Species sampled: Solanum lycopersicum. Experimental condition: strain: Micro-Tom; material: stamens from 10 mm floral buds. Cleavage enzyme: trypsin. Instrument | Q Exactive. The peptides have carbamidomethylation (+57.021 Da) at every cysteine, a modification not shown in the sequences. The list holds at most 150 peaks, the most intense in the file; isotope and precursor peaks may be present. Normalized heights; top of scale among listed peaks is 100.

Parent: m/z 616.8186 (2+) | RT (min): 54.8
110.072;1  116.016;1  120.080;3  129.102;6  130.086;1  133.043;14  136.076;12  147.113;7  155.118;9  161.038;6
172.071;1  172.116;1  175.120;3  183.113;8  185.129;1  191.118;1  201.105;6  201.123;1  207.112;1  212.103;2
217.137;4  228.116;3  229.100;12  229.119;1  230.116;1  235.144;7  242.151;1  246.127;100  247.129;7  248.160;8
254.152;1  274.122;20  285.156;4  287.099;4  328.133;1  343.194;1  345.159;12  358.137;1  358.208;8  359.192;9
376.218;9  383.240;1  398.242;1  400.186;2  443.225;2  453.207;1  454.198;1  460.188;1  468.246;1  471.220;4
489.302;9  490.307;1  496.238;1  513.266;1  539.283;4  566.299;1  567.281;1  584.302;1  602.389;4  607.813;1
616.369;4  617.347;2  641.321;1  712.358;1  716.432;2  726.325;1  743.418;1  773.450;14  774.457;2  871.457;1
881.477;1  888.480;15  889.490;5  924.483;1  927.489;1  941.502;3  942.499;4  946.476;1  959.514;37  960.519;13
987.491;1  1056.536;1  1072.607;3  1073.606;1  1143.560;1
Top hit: CIALLEDSVGR
Probability: 90%
Modifications: only the fixed ones
Chemical formula: C51H89N15O18S
Monoisotopic mass: 1231.6231 Da
Explained intensity: 53%
Taxon: Solanum lycopersicum
Measured neutral mass: 1231.623 Da
Residues whose order the peaks leave open: L4-G10
Fragment matches:
246.13  a2
959.51  y9
274.12  b2
888.48  y8
133.04  a1
960.52  y9 13C
345.16  b3
247.13  a2 13C
889.49  y8 13C
942.50  y9-NH3
941.50  y9-H2O
1072.61  y10
175.12  y1
871.46  y8-NH3
1073.61  y10 13C
185.13  internal IA
607.81  p-H2O^2